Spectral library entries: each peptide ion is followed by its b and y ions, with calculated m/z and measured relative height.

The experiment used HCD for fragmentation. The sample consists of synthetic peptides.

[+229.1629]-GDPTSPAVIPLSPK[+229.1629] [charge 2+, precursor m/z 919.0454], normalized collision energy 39
287.192;6 (b1)
376.276;19 (y1)
402.219;100 (b2)
473.328;77 (y2)
499.271;3 (b3)
560.361;26 (y3)
600.319;9 (b4)
673.445;3 (y4)
687.351;19 (b5)
718.440;1 (y12^2)
770.497;55 (y5)
784.404;1 (b6)
855.441;24 (b7)
883.581;8 (y6)
954.509;30 (b8)
1067.593;19 (b9)
1150.740;3 (y9)
1277.730;1 (b11)
1435.872;1 (y12)

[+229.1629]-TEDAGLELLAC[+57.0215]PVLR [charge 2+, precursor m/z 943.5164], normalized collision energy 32
175.119;30 (y1)
288.203;4 (y2)
331.218;19 (b1)
460.260;21 (b2)
484.324;14 (y4)
575.287;100 (b3)
644.355;10 (y5)
646.325;27 (b4)
703.346;13 (b5)
715.392;18 (y6)
816.430;18 (b6)
828.476;10 (y7)
941.560;26 (y8)
945.473;37 (b7)
1058.557;28 (b8)
1070.603;22 (y9)
1171.641;24 (b9)
1183.687;8 (y10)
1240.708;20 (y11)
1242.678;21 (b10)
1311.745;75 (y12)
1402.708;15 (b11)
1426.772;19 (y13)
1555.815;16 (y14)
1598.830;4 (b13)
1711.914;8 (b14)

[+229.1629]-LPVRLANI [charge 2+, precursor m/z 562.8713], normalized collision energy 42
132.102;4 (y1)
246.145;8 (y2)
317.182;2 (y3)
343.254;100 (b1)
348.242;30 (b4^2)
404.784;3 (b5^2)
440.307;13 (b2)
497.324;9 (b7^2)
539.375;15 (b3)
586.367;2 (y5)
685.436;2 (y6)
782.488;44 (y7)